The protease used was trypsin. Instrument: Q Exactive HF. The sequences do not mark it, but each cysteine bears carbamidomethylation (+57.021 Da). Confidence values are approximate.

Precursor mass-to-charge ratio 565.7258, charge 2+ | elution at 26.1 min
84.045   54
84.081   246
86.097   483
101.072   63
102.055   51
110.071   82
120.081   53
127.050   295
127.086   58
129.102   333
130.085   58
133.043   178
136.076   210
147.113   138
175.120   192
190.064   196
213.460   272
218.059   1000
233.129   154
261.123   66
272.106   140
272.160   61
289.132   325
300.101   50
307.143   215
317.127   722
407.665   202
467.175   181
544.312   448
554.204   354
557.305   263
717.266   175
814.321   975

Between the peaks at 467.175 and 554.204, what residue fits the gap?
The separation is 87.029, consistent with serine (S) at residue mass 87.032.

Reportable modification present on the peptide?
No modification to report.

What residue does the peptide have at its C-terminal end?
Lysine, symbol K.

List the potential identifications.
CGVPYSCCK - 99%

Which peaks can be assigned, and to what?
* 84.081 = imm. K-NH3
* 129.102 = y_1-H2O
* 130.085 = y_1-NH3
* 133.043 = a_1
* 136.076 = imm. Y
* 147.113 = y_1
* 190.064 = a_2
* 218.059 = b_2
* 233.129 = int. PY-CO
* 261.123 = int. PY
* 289.132 = a_3
* 307.143 = y_2
* 317.127 = b_3
* 407.665 = y_6^2
* 467.175 = y_3
* 554.204 = y_4
* 717.266 = y_5
* 814.321 = y_6

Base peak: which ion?
m/z 218.059 corresponds to b_2, i.e. the first 2 residues (CG), charge 1+.

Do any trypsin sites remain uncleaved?
None.

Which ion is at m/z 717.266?
Peak m/z 717.266 -> y_5: the last 5 residues (YSCCK), charge 1+.

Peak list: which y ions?
y1, y2, y3, y4, y5 and y6.